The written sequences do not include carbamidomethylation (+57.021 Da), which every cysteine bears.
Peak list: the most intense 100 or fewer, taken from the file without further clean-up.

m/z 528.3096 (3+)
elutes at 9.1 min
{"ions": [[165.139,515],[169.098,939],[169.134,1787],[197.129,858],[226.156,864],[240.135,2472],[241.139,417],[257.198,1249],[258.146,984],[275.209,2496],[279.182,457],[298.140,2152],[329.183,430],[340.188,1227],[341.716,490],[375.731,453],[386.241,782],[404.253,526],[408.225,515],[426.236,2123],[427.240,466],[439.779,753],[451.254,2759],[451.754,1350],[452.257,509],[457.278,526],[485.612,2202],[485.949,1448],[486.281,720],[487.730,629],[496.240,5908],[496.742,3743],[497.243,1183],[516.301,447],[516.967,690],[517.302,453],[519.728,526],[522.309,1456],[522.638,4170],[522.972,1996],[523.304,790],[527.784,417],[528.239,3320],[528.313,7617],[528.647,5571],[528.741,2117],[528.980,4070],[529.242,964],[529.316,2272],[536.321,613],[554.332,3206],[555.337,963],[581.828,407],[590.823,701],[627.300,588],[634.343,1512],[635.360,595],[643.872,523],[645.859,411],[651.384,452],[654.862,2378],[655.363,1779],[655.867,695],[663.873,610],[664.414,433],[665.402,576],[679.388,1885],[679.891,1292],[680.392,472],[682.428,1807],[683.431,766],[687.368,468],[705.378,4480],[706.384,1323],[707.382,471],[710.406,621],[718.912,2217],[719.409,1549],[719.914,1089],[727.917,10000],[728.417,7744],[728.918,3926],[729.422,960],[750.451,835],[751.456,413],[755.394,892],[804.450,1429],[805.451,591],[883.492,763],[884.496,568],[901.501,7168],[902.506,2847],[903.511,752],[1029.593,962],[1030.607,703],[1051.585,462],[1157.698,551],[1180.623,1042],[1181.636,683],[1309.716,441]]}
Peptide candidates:
- KPAEKKPVATEEKK [99%]
Modified residues: none
Theoretical neutral mass: 1581.9090 Da
Explained intensity: 79%
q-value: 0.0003
Neutral mass: 1581.907 Da
Order taken from the database: T10-E11
Peak annotations: 275.209 y2 +KK; 404.253 y3 +E; 634.343 y5 +TE; 705.378 y6 +A; 804.450 y7 +V; 901.501 y8 +P; 451.254 y8^2+; 1029.593 y9 +K; 1157.698 y10 +K; 643.872 y11^2+ +E; 679.388 y12^2+ +A; 727.917 y13^2+ +P; 485.612 y13^3+; 226.156 b2 +KP; 426.236 b4 +AE; 554.332 b5 +K; 682.428 b6 +K; 341.716 b6^2+; 439.779 b8^2+ +PV; 654.862 b12^2+; 718.912 b13^2+ +K; 257.198 y2-18; 386.241 y3-18; 258.146 y4-18^2+; 687.368 y6-18; 883.492 y8-18; 635.360 y11-17^2+; 279.182 b3-18; 408.225 b4-18; 536.321 b5-18; 664.414 b6-18; 665.402 b6-17; 581.828 b11-17^2+; 645.859 b12-18^2+; 522.309 p-18^3+; 522.638 p-17^3+; 528.313 p^3+; 169.098 int. PA; 169.134 int. PV-28; 197.129 int. PV; 298.140 int. PAE; 329.183 int. AEK; 457.278 int. AEKK; 627.300 int. PVATEE; 651.384 int. PAEKKP; 427.240 b4 isotope; 451.754 y8^2+ isotope; 452.257 y8^2+ 2nd isotope; 485.949 y13^3+ isotope; 486.281 y13^3+ 2nd isotope; 522.972 p-17^3+ isotope; 523.304 p-17^3+ 2nd isotope; 528.647 p^3+ isotope; 528.980 p^3+ 2nd isotope; 529.316 p^3+ 3rd isotope; 555.337 b5 isotope; 655.363 b12^2+ isotope; 655.867 b12^2+ 2nd isotope; 679.891 y12^2+ isotope; 680.392 y12^2+ 2nd isotope; 683.431 b6 isotope; 706.384 y6 isotope; 707.382 y6 2nd isotope; 719.409 b13^2+ isotope; 719.914 b13^2+ 2nd isotope; 728.417 y13^2+ isotope; 728.918 y13^2+ 2nd isotope; 729.422 y13^2+ 3rd isotope; 805.451 y7 isotope; 884.496 y8-18 isotope; 902.506 y8 isotope; 903.511 y8 2nd isotope

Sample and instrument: Source species: Nicotiana benthamiana. Sample conditions: material: leaf; treatment: vehicle (DMSO). The protease used was trypsin. Run on Q Exactive, fragmented with HCD.